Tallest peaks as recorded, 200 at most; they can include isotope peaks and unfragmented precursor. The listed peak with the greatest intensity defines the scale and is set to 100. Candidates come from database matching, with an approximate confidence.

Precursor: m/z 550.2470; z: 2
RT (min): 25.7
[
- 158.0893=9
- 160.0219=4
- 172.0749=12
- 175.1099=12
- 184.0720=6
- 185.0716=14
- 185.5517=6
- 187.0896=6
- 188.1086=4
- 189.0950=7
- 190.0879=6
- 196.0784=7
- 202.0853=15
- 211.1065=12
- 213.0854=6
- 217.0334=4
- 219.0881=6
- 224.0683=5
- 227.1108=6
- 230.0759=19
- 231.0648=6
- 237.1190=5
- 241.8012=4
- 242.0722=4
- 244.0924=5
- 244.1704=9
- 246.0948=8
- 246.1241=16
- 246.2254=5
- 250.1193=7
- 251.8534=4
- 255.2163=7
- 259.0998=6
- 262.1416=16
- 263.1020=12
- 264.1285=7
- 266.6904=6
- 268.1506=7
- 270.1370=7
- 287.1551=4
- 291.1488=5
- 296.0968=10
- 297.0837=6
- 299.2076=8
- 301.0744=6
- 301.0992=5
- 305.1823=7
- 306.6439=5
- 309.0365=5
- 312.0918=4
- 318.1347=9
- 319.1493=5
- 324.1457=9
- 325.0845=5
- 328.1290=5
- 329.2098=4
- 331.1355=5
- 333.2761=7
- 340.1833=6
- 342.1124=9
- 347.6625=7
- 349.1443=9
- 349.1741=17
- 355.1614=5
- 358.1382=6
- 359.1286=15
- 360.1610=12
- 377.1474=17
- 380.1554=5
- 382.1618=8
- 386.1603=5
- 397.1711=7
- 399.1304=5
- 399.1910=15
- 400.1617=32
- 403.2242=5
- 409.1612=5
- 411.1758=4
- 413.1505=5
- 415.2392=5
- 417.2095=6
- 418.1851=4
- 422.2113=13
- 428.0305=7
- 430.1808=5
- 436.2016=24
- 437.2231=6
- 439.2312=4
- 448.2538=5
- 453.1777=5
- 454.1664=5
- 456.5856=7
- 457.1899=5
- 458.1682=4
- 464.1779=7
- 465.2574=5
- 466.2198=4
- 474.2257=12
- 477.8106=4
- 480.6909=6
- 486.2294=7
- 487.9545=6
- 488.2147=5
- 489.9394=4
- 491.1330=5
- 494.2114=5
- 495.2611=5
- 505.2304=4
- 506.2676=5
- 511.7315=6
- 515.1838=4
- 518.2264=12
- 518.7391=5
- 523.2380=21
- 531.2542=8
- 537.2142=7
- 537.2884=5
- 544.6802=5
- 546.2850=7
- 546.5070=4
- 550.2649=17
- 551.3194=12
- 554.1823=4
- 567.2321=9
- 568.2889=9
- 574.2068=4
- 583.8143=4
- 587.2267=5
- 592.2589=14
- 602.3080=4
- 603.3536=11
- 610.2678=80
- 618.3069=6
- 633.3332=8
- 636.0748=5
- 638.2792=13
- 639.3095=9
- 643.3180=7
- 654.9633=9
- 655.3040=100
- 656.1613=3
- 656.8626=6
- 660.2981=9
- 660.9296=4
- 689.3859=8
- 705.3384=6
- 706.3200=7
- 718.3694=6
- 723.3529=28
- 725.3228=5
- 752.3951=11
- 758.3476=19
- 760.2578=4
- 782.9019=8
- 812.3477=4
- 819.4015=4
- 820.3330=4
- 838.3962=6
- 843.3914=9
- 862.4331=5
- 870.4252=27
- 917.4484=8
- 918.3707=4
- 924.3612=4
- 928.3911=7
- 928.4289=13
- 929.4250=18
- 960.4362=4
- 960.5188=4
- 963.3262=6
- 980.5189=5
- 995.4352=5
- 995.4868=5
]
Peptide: NDFLSSSSDK
Confidence: almost certain
Theoretical neutral mass: 1098.4829 Da
Mass error: -3.2 ppm
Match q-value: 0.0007
Species: Rattus norvegicus
Observed mass: 1098.479 Da
Cleavage: one end was not made by the enzyme
Stretches of unproven order: N1-D2, D9-K10
Ion assignments: y(2) +DK (262.1416), y(3) +S (349.1741), y(4) +S (436.2016), y(5) +S (523.2380), y(6) +S (610.2678), y(7) +L (723.3529), y(8) +F (870.4252), b(2) +ND (230.0759), b(3) +F (377.1474), y(5)-18 (505.2304), y(6)-18 (592.2589), y(7)-18 (705.3384), y(7)-17 (706.3200), a(2) (202.0853)

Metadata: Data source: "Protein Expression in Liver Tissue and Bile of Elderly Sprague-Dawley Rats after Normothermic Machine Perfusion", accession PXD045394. Organism of origin: Rattus norvegicus. The study asks how donor age affects liver graft quality during normothermic ex vivo machine perfusion. Livers from 3- and 12-month-old rats were either perfused for 6 hours at 37 °C or kept in static cold storage as reference (6 per group). Liver tissue and bile after perfusion were analysed by label-free proteomics. Sample details: strain: Sprague-Dawley; material: liver tissue. The enzyme used for digestion was trypsin. Source instrument: impact II.